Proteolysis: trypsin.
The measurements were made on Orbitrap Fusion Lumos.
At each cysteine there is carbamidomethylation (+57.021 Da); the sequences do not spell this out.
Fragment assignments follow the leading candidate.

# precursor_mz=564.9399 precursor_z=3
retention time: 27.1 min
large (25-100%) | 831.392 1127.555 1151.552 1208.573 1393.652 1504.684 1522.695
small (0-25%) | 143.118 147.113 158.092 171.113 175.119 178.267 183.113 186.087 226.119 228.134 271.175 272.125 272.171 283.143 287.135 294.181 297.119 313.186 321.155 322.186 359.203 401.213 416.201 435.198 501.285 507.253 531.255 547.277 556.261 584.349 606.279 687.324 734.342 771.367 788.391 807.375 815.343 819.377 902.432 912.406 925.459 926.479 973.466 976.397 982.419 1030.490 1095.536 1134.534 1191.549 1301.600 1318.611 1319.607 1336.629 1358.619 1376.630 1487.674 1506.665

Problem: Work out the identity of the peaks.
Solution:
175.119 → y1
401.213 → y3
788.391 → y7
925.459 → y8
1151.552 → y10
1208.573 → y11
1336.629 → y12
1393.652 → y13
1522.695 → y14
171.113 → b2
158.092 → y1-NH3
287.135 → y2-NH3
771.367 → y7-NH3
1134.534 → y10-NH3
1191.549 → y11-NH3
1318.611 → y12-H2O
1319.607 → y12-NH3
1376.630 → y13-NH3
1504.684 → y14-H2O
143.118 → a2
186.087 → int. GQ

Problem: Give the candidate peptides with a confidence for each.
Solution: {"GLEGQGPEHSSGRPER": "99%"}

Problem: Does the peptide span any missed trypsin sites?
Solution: No, none.